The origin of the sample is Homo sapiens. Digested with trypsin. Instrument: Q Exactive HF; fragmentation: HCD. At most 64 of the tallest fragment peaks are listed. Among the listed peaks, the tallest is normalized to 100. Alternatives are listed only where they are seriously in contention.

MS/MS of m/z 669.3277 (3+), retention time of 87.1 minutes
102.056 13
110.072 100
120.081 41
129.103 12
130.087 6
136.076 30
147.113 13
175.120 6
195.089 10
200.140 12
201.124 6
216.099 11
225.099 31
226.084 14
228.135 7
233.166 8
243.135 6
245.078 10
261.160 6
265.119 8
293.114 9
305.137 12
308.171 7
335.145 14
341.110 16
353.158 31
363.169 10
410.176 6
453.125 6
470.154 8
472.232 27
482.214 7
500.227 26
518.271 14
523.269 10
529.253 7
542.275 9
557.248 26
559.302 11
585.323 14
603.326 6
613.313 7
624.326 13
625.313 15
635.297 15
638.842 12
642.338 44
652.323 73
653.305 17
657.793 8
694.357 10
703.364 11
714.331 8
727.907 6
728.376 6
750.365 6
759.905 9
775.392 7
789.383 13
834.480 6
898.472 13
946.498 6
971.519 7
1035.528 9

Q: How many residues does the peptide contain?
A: Length: 18 residues.

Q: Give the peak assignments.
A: 147.11: y1, 542.28: y4, 728.38: y6, 898.47: y8, 1035.53: y9, 518.27: y9++, 603.33: y11++, 638.84: y12++, 703.36: y13++, 759.91: y14++, 129.10: y1-H2O, 130.09: y1-NH3, 834.48: y8-CH4SO, 694.36: y13-H2O++, 727.91: y14-CH4SO++, 226.08: b2-H2O, 341.11: b3-H2O, 470.15: b4-H2O, 102.06: a1, 216.10: a2, 308.17: internal-GIH, 110.07: Imm-H, 120.08: Imm-F

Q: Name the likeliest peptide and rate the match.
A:
1) ENDEIEAGIHGLVSM[+15.9949]TFK | 99%

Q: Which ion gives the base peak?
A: The ion at m/z 110.072 is Imm-H, corresponding to the immonium ion of histidine.

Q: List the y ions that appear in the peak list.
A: y1, y4, y6, y8, y9, y11, y12, y13 and y14.